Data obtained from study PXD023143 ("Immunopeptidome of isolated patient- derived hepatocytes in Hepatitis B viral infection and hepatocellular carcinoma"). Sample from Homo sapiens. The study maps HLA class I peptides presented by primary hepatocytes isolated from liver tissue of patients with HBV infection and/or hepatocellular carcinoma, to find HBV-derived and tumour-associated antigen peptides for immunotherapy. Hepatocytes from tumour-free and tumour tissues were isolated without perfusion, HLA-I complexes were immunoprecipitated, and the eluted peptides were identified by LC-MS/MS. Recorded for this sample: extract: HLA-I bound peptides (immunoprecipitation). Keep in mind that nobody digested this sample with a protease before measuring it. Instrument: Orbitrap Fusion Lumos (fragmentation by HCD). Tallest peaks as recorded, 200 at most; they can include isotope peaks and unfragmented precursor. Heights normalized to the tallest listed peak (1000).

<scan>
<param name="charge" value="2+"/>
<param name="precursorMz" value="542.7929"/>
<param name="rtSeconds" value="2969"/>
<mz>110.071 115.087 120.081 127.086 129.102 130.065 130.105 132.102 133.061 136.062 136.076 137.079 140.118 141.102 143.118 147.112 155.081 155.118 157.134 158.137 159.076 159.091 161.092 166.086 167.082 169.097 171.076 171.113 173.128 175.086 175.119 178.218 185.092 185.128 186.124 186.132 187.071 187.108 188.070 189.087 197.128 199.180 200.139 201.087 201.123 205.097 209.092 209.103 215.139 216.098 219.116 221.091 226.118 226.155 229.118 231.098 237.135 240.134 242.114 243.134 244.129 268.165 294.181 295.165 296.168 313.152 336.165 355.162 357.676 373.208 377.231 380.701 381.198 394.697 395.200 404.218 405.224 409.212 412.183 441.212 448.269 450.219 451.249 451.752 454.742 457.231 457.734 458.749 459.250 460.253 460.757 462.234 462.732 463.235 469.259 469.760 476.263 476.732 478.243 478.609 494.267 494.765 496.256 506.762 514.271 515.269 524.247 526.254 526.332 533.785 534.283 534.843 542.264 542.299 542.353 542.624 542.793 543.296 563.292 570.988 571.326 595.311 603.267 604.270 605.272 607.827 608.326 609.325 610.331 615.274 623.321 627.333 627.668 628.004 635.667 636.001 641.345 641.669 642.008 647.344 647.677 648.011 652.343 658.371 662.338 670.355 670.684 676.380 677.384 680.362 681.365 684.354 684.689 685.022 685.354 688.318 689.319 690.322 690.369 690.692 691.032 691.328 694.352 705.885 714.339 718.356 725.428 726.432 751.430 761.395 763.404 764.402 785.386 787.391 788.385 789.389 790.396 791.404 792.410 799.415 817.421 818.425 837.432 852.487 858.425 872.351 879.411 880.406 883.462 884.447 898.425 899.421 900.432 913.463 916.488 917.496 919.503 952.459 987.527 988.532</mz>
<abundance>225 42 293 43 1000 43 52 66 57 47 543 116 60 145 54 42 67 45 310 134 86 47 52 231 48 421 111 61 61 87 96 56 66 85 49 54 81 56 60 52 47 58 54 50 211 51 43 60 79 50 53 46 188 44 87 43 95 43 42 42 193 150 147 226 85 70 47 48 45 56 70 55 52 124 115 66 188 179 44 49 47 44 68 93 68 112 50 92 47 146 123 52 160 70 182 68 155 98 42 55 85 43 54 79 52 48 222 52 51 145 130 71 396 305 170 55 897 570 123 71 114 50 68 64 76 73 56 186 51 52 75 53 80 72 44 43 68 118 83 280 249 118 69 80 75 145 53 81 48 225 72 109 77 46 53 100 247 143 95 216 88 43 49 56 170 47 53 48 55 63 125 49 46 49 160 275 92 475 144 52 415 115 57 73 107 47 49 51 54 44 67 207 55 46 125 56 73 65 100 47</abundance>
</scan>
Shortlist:
1. PAVHASLDKF: almost certain
Modifications: none
Precursor error: -0.0 ppm
Matched intensity: 32%
Cleavages seen: 9 of 9
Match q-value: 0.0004
Stretches of unproven order: none
Peak identities: 110.071: imm(H) | 120.081: imm(F) | 141.102: a2 | 166.086: y1 | 169.097: b2 | 268.165: b3 | 294.181: y2 | 377.231: a4 | 405.224: b4 | 409.212: y3 | 448.269: a5 | 451.249: b9-H2O²⁺ | 458.749: y8²⁺ | 459.250: y8²⁺ isotope | 460.253: b9²⁺ | 460.757: b9²⁺ isotope | 476.263: b5 | 494.267: y9²⁺ | 494.765: y9²⁺ isotope | 533.785: prec-H2O²⁺ | 534.283: prec-H2O²⁺ isotope | 542.793: prec²⁺ | 543.296: prec²⁺ isotope | 563.292: b6 | 609.325: y5 | 610.331: y5 isotope | 658.371: b7-H2O | 676.380: b7 | 677.384: b7 isotope | 680.362: y6 | 681.365: y6 isotope | 791.404: b8 | 792.410: b8 isotope | 799.415: y7-H2O | 817.421: y7 | 818.425: y7 isotope | 916.488: y8 | 917.496: y8 isotope | 919.503: b9 | 987.527: y9 | 988.532: y9 isotope